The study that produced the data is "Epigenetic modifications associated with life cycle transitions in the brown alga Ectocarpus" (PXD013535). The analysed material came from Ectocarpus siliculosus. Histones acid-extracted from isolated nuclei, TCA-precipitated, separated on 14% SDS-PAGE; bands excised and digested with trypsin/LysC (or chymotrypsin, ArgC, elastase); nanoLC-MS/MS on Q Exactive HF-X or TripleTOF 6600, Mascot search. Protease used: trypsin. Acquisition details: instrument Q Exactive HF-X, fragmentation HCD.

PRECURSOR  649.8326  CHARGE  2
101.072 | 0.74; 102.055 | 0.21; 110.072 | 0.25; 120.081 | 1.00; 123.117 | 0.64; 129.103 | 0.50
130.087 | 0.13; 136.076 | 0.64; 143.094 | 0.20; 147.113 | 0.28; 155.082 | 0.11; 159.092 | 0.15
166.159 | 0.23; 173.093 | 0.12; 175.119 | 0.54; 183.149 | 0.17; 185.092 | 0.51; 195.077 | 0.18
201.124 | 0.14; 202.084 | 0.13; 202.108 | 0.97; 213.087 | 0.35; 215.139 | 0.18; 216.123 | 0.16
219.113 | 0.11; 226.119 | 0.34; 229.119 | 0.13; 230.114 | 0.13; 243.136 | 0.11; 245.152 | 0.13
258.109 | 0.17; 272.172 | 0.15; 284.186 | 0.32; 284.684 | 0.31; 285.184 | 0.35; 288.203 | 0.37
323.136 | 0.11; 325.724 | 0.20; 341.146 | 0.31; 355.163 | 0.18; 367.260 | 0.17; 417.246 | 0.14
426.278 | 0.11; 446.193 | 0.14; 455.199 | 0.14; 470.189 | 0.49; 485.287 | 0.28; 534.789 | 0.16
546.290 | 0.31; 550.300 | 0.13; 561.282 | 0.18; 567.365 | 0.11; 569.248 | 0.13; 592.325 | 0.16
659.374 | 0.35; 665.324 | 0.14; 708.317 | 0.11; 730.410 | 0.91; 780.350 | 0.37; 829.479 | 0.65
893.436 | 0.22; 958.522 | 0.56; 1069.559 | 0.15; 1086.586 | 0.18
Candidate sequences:
  DPQEVALEEIR | 0.99
PTMs: none; Calculated mass: 1297.6514 Da; Precursor mass error: -0.6 ppm; Matched intensity: 41%; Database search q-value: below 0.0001; Measured neutral mass: 1297.651 Da; Order taken from the database: none
Annotated peaks: 101.072 imm(Q) | 102.055 imm(E) | 175.119 y1 | 185.092 a2 | 195.077 b2-18 | 213.087 b2 | 288.203 y2 | 323.136 b3-18 | 341.146 b3 | 355.163 int PQE | 417.246 y3 | 470.189 b4 | 534.789 y9-18^2 | 546.290 y4 | 592.325 y10^2 | 659.374 y5 | 730.410 y6 | 829.479 y7 | 958.522 y8 | 1069.559 y9-17 | 1086.586 y9